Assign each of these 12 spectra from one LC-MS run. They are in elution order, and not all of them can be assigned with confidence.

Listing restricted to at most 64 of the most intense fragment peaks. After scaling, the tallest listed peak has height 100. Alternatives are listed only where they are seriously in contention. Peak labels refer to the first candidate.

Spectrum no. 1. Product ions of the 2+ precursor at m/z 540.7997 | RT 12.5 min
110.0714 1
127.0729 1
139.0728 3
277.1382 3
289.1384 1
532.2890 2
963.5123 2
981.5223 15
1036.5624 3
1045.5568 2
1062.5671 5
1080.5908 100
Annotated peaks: 963.5123 [b8], 532.2890 [parent-NH3 2+], 1080.5908 [parent], 110.0714 [imm. H]
Peptide call: HSTPVRREV - 60%

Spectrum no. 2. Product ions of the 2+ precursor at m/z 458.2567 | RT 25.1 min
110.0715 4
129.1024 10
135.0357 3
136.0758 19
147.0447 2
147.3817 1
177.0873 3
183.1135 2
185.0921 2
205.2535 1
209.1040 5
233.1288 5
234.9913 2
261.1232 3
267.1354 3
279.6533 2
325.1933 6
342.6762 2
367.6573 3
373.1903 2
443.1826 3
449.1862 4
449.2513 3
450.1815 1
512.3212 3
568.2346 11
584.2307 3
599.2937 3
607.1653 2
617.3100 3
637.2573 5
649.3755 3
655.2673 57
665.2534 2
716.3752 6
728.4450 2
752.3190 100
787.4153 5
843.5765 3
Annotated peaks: 267.1354 [y2], 617.3100 [y6], 716.3752 [y7], 787.4153 [y8], 512.3212 [b6], 649.3755 [b7], 325.1933 [b7 2+], 599.2937 [y6-H2O], 183.1135 [b2-NH3], 449.2513 [parent-H2O 2+], 110.0715 [imm. H]
Peptide call: KAVAAAHTF - 90%

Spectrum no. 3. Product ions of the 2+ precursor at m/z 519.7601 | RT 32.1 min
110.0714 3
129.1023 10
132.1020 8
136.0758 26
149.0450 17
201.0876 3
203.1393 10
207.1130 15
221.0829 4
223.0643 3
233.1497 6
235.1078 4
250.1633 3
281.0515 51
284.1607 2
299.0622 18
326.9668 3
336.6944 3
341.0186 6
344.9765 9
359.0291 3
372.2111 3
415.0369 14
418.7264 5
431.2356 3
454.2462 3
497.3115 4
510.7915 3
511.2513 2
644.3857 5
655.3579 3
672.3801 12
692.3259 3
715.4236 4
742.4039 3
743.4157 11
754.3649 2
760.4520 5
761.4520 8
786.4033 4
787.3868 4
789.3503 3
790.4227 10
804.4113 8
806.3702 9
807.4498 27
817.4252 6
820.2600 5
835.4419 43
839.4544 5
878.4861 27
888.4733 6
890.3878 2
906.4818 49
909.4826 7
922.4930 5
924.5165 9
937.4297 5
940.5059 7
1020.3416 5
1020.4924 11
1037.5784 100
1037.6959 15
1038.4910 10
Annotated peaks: 132.1020 [y1], 233.1497 [y2], 804.4113 [y7], 235.1078 [b2], 692.3259 [b6], 806.3702 [b7], 786.4033 [y7-H2O], 787.3868 [y7-NH3], 890.3878 [b8-NH3], 207.1130 [a2], 511.2513 [parent-NH3 2+], 136.0758 [imm. Y]
Peptide call: AYKEEANTI - 90%
Likely interfering peptide: KTRQSAYAL/2 at m/z 519.29, with 203.1393 [y2], 672.3801 [b6], 835.4419 [b7], 906.4818 [b8], 909.4826 [y8]

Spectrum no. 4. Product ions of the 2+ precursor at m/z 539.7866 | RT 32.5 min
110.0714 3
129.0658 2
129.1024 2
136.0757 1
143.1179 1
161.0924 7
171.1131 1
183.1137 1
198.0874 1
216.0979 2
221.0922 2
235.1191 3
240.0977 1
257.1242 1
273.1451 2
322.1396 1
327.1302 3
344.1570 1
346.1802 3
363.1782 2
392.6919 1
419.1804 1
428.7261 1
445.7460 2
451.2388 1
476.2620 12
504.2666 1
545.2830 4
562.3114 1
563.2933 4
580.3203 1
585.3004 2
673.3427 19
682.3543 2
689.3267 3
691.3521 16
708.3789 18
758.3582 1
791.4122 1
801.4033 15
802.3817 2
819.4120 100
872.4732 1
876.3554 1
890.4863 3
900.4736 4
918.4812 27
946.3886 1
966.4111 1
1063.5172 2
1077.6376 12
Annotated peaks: 161.0924 [y2], 235.1191 [b2], 363.1782 [b3], 476.2620 [b4], 563.2933 [b5], 691.3521 [b6], 346.1802 [b6 2+], 819.4120 [b7], 918.4812 [b8], 585.3004 [y6-H2O], 545.2830 [b5-H2O], 273.1451 [b5-H2O 2+], 673.3427 [b6-H2O], 801.4033 [b7-H2O], 802.3817 [b7-NH3], 900.4736 [b8-H2O], 791.4122 [a7], 890.4863 [a8], 143.1179 [internal-VA-CO], 171.1131 [internal-VA], 198.0874 [internal-SQ-H2O], 216.0979 [internal-SQ], 257.1242 [internal-QQ], 344.1570 [internal-SQQ], 682.3543 [internal-PQISQQ], 110.0714 [imm. H]
Peptide call: HPQISQQVAA - 99%

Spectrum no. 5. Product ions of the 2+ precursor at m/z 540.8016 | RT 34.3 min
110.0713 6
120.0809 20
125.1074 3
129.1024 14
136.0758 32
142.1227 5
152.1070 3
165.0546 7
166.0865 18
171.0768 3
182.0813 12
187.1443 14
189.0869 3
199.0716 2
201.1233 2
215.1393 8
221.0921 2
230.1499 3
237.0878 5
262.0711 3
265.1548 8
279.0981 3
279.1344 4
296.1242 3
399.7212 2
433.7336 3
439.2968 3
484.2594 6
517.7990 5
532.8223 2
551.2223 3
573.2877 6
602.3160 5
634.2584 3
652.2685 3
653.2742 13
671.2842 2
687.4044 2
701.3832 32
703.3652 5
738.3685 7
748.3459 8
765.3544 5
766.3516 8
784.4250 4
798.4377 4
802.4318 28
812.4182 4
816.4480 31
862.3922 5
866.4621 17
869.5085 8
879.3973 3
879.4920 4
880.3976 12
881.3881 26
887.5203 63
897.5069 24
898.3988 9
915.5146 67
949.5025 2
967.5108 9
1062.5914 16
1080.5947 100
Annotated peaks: 166.0865 [y1], 265.1548 [y2], 738.3685 [y6], 866.4621 [y7], 433.7336 [y7 2+], 967.5108 [y8], 484.2594 [y8 2+], 215.1393 [b2], 687.4044 [b6], 816.4480 [b7], 915.5146 [b8], 949.5025 [y8-H2O], 798.4377 [b7-H2O], 399.7212 [b7-H2O 2+], 897.5069 [b8-H2O], 187.1443 [a2], 887.5203 [a8], 1080.5947 [parent], 120.0809 [imm. F]
Peptide call: LTKKSEEVF - 99%

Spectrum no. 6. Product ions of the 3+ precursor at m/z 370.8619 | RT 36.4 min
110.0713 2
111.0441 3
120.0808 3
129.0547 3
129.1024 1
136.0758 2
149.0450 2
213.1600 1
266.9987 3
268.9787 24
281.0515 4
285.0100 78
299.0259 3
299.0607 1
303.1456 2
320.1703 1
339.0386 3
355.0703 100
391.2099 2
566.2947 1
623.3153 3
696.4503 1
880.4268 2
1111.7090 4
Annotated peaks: 566.2947 [y4], 623.3153 [y5], 320.1703 [b2], 391.2099 [b3], 303.1456 [b2-NH3], 136.0758 [imm. Y]
Peptide call: YRAPGYREV - 90%

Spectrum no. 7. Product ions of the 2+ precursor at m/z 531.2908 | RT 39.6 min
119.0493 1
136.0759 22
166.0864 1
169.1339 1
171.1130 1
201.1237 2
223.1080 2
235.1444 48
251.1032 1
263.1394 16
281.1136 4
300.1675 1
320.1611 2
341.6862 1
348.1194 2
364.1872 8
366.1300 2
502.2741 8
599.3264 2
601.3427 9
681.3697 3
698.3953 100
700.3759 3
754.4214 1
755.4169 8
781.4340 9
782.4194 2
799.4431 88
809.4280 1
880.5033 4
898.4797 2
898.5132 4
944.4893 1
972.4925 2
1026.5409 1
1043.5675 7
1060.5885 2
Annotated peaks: 502.2741 [y4], 601.3427 [y5], 698.3953 [y6], 799.4431 [y7], 898.5132 [y8], 263.1394 [b2], 364.1872 [b3], 944.4893 [b8], 681.3697 [y6-NH3], 781.4340 [y7-H2O], 782.4194 [y7-NH3], 880.5033 [y8-H2O], 235.1444 [a2], 201.1237 [internal-VT], 136.0759 [imm. Y]
Peptide call: YVTPVNRNV - 99%

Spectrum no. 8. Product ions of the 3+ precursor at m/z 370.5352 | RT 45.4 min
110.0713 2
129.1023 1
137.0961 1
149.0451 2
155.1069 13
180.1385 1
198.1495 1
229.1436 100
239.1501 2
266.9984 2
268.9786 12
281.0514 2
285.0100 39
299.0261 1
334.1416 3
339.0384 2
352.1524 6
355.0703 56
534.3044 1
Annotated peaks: 534.3044 [y5], 110.0713 [imm. H]
Peptide call: KYFHPPAHL - 60%

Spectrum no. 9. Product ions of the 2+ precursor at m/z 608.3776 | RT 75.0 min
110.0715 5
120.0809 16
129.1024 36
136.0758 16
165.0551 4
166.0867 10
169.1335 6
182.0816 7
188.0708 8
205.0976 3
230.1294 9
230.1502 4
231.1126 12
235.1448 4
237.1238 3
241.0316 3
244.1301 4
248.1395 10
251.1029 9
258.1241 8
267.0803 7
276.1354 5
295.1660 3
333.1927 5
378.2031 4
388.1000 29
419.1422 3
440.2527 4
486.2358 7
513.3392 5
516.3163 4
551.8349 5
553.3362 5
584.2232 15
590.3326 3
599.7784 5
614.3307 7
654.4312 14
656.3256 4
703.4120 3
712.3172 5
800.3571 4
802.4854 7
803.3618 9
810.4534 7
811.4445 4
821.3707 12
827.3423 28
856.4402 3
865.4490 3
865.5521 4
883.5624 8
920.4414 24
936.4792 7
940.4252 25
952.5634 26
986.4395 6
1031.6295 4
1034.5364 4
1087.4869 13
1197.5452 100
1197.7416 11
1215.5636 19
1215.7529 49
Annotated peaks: 205.0976 [y1], 333.1927 [y2], 590.3326 [y5], 703.4120 [y6], 802.4854 [y7], 1031.6295 [y9], 516.3163 [y9 2+], 551.8349 [y10 2+], 513.3392 [b5], 883.5624 [b9], 865.5521 [b9-H2O], 1215.7529 [parent]
Peptide call: IATKVLGTVKW - 45%; else LATKVLGTVKW - 45%
The sequence fits with Ile and with Leu.

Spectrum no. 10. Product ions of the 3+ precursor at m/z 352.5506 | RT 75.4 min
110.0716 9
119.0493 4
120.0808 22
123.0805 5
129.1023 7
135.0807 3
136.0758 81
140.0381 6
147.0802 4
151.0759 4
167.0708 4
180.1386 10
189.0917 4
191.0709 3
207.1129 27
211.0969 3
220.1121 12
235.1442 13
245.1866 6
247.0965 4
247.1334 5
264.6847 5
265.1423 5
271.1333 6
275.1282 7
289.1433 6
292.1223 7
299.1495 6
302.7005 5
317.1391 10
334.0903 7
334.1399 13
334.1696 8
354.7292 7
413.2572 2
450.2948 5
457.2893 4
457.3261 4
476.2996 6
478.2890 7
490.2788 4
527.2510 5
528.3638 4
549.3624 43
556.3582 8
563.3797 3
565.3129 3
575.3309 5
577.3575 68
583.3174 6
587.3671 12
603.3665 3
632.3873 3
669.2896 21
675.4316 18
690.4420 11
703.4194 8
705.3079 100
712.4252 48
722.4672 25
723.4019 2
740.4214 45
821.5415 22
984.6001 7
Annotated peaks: 245.1866 [y2], 722.4672 [y6], 821.5415 [y7], 984.6001 [y8], 207.1129 [a2], 478.2890 [internal-ARLH], 490.2788 [internal-YVAR], 110.0716 [imm. H], 136.0758 [imm. Y]
Peptide call: AYVARLHLL - 95%

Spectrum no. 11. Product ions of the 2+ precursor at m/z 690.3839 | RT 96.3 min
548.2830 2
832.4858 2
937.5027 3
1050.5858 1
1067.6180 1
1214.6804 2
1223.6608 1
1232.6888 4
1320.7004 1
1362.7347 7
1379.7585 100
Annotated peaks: 832.4858 [y6], 1223.6608 [y9], 548.2830 [b4], 1067.6180 [b8], 1214.6804 [b9], 937.5027 [b7-NH3], 1050.5858 [b8-NH3], 1379.7585 [parent]
Peptide call: RYIDRIHIFF - 90%

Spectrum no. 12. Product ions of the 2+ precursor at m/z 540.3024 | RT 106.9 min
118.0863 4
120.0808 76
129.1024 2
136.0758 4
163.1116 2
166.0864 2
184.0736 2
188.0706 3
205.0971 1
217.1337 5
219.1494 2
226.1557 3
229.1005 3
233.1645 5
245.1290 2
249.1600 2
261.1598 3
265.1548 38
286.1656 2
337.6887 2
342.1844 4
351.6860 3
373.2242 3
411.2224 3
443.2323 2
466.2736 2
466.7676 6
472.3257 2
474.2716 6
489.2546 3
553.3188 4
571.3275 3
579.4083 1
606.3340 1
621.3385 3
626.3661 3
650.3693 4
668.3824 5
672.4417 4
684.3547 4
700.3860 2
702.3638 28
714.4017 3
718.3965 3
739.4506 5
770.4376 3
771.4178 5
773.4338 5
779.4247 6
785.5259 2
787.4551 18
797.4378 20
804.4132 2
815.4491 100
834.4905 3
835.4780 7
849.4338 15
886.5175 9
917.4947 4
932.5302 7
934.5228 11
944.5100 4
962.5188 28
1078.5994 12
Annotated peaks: 118.0863 [y1], 265.1548 [y2], 606.3340 [y5], 835.4780 [y7], 932.5302 [y8], 466.7676 [y8 2+], 245.1290 [b2], 373.2242 [b3], 474.2716 [b4], 571.3275 [b5], 286.1656 [b5 2+], 702.3638 [b6], 351.6860 [b6 2+], 815.4491 [b7], 962.5188 [b8], 553.3188 [b5-H2O], 684.3547 [b6-H2O], 797.4378 [b7-H2O], 944.5100 [b8-H2O], 217.1337 [a2], 787.4551 [a7], 934.5228 [a8], 226.1557 [internal-PK], 229.1005 [internal-PM], 233.1645 [internal-LF-CO], 261.1598 [internal-LF], 342.1844 [internal-PML], 443.2323 [internal-TPML], 489.2546 [internal-PMLF], 668.3824 [internal-PKTPML], 120.0808 [imm. F]
Peptide call: FPKTPMLFV - 99%

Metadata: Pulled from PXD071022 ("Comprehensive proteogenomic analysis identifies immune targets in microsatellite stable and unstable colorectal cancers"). The sample derives from Homo sapiens. The spectra come from peptides that were not subjected to protease digestion. Instrument: Orbitrap Ascend.